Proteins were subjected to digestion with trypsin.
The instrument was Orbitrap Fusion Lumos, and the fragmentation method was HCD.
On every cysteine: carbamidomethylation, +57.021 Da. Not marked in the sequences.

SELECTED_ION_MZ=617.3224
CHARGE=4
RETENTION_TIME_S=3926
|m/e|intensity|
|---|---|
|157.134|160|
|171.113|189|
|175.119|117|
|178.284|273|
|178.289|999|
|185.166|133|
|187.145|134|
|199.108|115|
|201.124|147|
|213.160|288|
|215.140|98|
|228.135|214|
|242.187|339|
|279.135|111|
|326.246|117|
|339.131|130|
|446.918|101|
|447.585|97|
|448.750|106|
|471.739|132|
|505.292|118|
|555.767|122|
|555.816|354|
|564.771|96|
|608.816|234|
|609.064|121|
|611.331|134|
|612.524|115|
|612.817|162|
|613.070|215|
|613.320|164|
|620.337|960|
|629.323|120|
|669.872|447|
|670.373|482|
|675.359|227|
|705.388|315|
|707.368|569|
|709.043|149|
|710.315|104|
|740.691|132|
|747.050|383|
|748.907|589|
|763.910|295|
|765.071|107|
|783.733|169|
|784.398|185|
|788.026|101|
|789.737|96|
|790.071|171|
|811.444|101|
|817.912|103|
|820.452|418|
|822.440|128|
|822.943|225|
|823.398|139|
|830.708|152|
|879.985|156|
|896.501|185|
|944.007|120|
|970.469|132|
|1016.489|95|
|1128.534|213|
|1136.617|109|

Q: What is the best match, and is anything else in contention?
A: VQDTHELFSAVETLSHMRPLR (near certain)

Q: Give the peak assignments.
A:
ion	m/z
y1	175.12
b2	228.14
y11(3+)	446.92
y7(2+)	448.75
y8(2+)	505.29
b10-H2O(2+)	555.77
y9(2+)	555.82
b10(2+)	564.77
y10-H2O(2+)	611.33
precursor-H2O(4+)	612.82
precursor-NH3(4+)	613.07
precursor-NH3(4+) iso1	613.32
y10(2+)	620.34
y11(2+)	669.87
y11(2+) iso1	670.37
y12(2+)	705.39
b6	710.32
y19(3+)	747.05
y13(2+)	748.91
y20(3+)	789.74
y20(3+) iso1	790.07
y14(2+)	822.44
y14(2+) iso1	822.94
b7	823.40
b8	970.47
b10	1128.53

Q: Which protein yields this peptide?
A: Peptidyl-lysine N-acetyltransferase PatZ (patZ, P76594), residues 267 to 287.

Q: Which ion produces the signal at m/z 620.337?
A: The peak at m/z 620.337 is the ion y10(2+), which here means the last 10 residues (ETLSHMRPLR), charge 2+.

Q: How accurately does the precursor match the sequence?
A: Calculated m/z: 617.3194; error: +4.8 ppm.

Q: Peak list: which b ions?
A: b2, b6, b7, b8 and b10.